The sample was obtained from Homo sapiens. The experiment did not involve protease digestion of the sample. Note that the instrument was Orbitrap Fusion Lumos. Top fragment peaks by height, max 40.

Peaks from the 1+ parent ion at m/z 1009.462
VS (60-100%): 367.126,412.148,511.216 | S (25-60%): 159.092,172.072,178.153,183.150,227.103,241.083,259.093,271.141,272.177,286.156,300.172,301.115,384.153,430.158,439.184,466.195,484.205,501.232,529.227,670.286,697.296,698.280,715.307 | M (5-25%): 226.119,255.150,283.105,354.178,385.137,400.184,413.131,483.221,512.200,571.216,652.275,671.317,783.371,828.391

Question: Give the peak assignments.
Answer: 159.092 = immonium W; 259.093 = b2; 271.141 = internal GNV; 283.105 = internal EGN-H2O; 301.115 = internal EGN; 400.184 = internal EGNV; 412.148 = b4-H2O; 413.131 = b4-NH3; 430.158 = b4; 501.232 = a5; 511.216 = b5-H2O; 512.200 = b5-NH3; 529.227 = b5; 697.296 = b6-H2O; 698.280 = b6-NH3; 715.307 = b6; 828.391 = b7

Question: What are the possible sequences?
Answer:
* EEGNVWLY (confidence 99%)

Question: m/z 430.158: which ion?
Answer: m/z 430.158 = b4; the first 4 residues (EEGN), charge 1+.

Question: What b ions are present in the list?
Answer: b2, b4, b5, b6 and b7.

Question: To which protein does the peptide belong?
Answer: Leucine-rich repeat and WD repeat-containing protein 1 (LRWD1, Q9UFC0), residues 573 to 580.